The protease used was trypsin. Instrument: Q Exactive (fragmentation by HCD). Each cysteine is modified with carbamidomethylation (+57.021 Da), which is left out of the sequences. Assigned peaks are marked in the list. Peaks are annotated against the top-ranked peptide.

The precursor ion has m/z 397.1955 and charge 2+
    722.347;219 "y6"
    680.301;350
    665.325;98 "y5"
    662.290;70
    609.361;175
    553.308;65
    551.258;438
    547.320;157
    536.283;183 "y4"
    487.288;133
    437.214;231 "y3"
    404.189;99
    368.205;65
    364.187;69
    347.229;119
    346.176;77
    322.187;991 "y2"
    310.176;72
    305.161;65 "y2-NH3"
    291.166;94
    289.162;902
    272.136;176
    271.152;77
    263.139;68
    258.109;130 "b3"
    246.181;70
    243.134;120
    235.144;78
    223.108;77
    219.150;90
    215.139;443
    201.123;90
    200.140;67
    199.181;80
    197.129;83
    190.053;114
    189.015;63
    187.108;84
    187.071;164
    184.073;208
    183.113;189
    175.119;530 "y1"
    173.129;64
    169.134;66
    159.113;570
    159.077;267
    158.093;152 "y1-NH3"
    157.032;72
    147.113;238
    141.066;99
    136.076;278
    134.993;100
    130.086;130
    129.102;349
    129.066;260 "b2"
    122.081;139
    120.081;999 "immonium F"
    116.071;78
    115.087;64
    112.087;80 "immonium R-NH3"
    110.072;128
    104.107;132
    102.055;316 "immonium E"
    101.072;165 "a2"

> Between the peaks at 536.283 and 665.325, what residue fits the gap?
Gap of 129.042 observed, consistent with residue mass 129.043 for glutamate (E).

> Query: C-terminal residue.
Arginine [R].

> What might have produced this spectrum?
AGEVDFR [very high]

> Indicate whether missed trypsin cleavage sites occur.
No, none.

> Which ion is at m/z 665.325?
m/z 665.325 is y5: the last 5 residues (EVDFR), charge 1+.

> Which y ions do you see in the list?
y1, y2, y3, y4, y5 and y6.